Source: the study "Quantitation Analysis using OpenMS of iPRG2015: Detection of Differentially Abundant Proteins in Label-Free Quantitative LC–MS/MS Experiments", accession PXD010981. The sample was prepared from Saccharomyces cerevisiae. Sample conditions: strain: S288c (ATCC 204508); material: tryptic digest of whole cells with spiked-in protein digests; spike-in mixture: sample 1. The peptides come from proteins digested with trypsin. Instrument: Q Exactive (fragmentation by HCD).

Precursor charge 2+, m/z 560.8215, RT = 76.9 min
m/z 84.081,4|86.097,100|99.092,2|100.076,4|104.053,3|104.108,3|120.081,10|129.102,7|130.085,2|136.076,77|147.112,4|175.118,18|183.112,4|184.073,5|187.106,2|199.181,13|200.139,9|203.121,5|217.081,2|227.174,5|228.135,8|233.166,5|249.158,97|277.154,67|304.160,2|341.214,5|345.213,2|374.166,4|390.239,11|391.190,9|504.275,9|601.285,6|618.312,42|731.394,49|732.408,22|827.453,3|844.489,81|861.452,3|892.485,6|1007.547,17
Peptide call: IYLINLSER, probability 0.99
Mods: none
Error: -0.3 ppm
Cleavages seen: 8 of 8
Taxon: Saccharomyces cerevisiae
Labelled peaks:
m/z 84.081,4 <none>|86.097,100 <Imm-L/I>|99.092,2 <none>|100.076,4 <none>|104.053,3 <none>|104.108,3 <none>|120.081,10 <none>|129.102,7 <none>|130.085,2 <none>|136.076,77 <Imm-Y>|147.112,4 <none>|175.118,18 <y1+>|183.112,4 <none>|184.073,5 <none>|187.106,2 <none>|199.181,13 <int. LI-CO>|200.139,9 <int. IN-CO>|203.121,5 <none>|217.081,2 <int. SE>|227.174,5 <int. LI>|228.135,8 <int. IN>|233.166,5 <none>|249.158,97 <a2+>|277.154,67 <b2+>|304.160,2 <y2+>|341.214,5 <int. LIN>|345.213,2 <none>|374.166,4 <y3-NH3+>|390.239,11 <b3+>|391.190,9 <y3+>|504.275,9 <y4+>|601.285,6 <y5-NH3+>|618.312,42 <y5+>|731.394,49 <y6+>|732.408,22 <none>|827.453,3 <y7-NH3+>|844.489,81 <y7+>|861.452,3 <none>|892.485,6 <none>|1007.547,17 <y8+>